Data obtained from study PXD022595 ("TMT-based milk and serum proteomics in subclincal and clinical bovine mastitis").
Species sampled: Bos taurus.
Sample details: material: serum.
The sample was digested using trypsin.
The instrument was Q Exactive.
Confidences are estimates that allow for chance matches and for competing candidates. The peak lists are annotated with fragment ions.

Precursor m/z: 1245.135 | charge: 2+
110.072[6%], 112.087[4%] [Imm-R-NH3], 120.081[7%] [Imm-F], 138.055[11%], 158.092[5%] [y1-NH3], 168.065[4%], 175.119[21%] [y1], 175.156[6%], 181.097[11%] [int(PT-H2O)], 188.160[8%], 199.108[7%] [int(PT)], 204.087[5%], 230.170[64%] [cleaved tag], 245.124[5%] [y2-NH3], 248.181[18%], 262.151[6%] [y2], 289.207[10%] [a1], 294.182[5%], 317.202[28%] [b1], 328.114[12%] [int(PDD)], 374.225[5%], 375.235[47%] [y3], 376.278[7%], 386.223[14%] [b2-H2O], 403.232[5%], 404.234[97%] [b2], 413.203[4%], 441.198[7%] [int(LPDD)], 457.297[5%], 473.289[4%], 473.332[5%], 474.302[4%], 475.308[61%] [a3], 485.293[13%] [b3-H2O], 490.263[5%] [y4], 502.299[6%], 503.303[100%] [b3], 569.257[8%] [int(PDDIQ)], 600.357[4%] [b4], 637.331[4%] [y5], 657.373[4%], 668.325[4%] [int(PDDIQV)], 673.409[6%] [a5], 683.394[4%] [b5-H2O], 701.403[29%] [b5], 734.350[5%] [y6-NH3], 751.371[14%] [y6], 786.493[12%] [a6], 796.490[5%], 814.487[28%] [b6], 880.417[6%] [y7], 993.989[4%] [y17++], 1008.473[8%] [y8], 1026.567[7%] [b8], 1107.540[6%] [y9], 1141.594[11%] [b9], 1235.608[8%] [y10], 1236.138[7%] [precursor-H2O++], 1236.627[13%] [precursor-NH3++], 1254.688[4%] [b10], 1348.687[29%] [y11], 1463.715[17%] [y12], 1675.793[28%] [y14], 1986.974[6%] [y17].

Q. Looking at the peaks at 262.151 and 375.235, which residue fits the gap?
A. The difference is 113.084, which corresponds to leucine or isoleucine (L/I), residue mass 113.084.

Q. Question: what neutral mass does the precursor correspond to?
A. The calculation (m/z − 1.00728) × 2 returns 2488.255 Da.

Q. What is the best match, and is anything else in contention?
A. [TMT6plex]-SSVPTLPDDIQVQENFDLSR (confident, 99%)